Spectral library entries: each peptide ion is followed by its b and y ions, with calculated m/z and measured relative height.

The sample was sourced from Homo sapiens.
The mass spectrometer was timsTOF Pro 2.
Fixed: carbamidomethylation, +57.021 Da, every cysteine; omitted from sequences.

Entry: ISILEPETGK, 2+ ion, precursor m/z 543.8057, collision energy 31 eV
201.123 11 b2
305.182 25 y3
314.207 8 b3
427.292 15 b4
434.225 13 y4
531.277 100 y5
556.334 9 b5
660.320 33 y6
773.404 53 y7
883.477 9 b8
886.488 29 y8
940.499 5 b9
973.520 17 y9

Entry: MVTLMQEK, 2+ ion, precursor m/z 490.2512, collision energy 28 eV
404.214 32 y3
535.254 45 y4
648.339 39 y5
749.386 100 y6
833.390 25 b7
848.455 25 y7

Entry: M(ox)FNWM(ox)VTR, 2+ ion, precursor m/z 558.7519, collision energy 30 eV
295.111 45 b2
375.235 49 y3
409.154 76 b3
522.270 38 y4
595.233 52 b4
708.350 36 y5
742.269 16 b5
822.393 100 y6
969.461 25 y7

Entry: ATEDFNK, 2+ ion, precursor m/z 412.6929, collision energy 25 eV
261.156 23 y2
408.224 46 y3
417.162 27 b4
523.251 49 y4
652.294 100 y5
753.341 56 y6

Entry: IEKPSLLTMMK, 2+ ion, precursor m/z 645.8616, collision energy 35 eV
243.134 5 b2
278.153 15 y2
371.229 6 b3
409.194 17 y3
468.282 7 b4
510.241 7 y4
555.314 20 b5
623.326 20 y5
668.398 10 b6
736.410 16 y6
781.482 8 b7
823.442 19 y7
882.529 6 b8
920.494 100 y8
1013.570 8 b9
1048.589 33 y9
1144.610 4 b10
1177.632 9 y10

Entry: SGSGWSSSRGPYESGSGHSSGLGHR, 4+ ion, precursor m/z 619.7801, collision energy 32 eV
369.199 18 y3
425.718 43 y8++
454.228 8 y9++
475.194 41 b5
475.210 67 b10++
482.283 14 y4
497.744 25 y10++
526.255 41 y11++
539.305 43 y5
569.771 86 y12++
626.337 65 y6
634.292 18 y13++
713.369 58 y7
715.824 100 y14++
813.843 48 b17++
850.428 32 y8
882.372 34 b18++
892.391 18 b9
907.449 27 y9
914.428 38 y18++
949.412 16 b10
994.481 50 y10
1001.460 16 y20++
1051.503 17 y11
1082.968 70 b23++
1094.499 32 y21++
1138.535 7 y12
1338.571 27 b13

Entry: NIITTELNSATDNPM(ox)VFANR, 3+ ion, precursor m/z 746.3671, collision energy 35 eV
228.134 40 b2
289.162 16 y2
341.218 28 b3
360.199 30 y3
425.716 25 y7++
442.266 23 b4
482.737 100 y8++
507.267 69 y4
543.314 22 b5
590.774 34 y10++
606.336 32 y5
626.293 11 y11++
669.809 20 y12++
672.356 22 b6
753.371 21 y6
783.372 21 y14++
785.440 26 b7
850.424 29 y7
898.418 33 y16++
899.483 18 b8
948.941 21 y17++
964.467 32 y8
986.515 21 b9
1005.483 22 y18++
1079.494 20 y9
1180.542 18 y10
1251.579 5 y11
1338.611 18 y12
1387.670 5 b13

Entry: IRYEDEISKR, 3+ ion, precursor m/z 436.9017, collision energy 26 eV
252.169 22 y4++
303.214 7 y2
339.166 20 b5++
390.246 100 y3
403.688 23 b6++
503.330 19 y4
562.298 22 b4
598.307 27 y9++
632.373 8 y5
677.325 48 b5
747.400 11 y6
806.368 27 b6
876.442 16 y7
919.452 18 b7
1006.484 8 b8
1039.505 27 y8

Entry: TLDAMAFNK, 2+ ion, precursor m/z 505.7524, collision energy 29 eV
261.156 30 y2
330.166 37 b3
408.224 51 y3
479.261 58 y4
532.244 20 b5
603.281 5 b6
610.302 48 y5
681.339 33 y6
796.366 100 y7
864.392 26 b8
909.450 19 y8

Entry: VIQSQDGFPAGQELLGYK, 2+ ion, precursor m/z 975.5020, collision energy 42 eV
310.176 63 y2
367.198 47 y3
428.250 33 b4
480.282 67 y4
556.309 81 b5
671.336 48 b6
722.408 49 y6
875.426 100 b8
907.488 86 y8
978.525 11 y9
1075.578 49 y10
1222.647 25 y11
1394.695 64 y13
1470.722 84 b14
1609.786 48 y15

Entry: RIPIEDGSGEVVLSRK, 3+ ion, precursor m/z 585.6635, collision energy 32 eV
270.192 38 b2
351.237 60 y6++
390.246 44 y3
415.758 43 y7++
444.269 34 y8++
463.241 40 b9++
480.329 55 b4
487.785 30 y9++
503.330 50 y4
516.296 17 y10++
573.809 39 y11++
577.296 56 b11++
602.398 100 y5
609.372 30 b5
638.331 35 y12++
701.467 98 y6
724.399 30 b6
781.420 49 b7
799.941 50 y15++
804.939 37 b15++
830.509 32 y7
868.452 52 b8
887.531 34 y8
925.474 35 b9
974.563 29 y9
1031.584 37 y10
1054.516 18 b10
1146.611 20 y11
1153.585 21 b11
1275.654 20 y12

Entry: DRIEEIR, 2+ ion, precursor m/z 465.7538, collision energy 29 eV
272.135 9 b2
288.203 26 y2
385.219 4 b3
417.246 15 y3
514.262 27 b4
546.288 60 y4
643.305 100 b5
659.372 40 y5
756.389 23 b6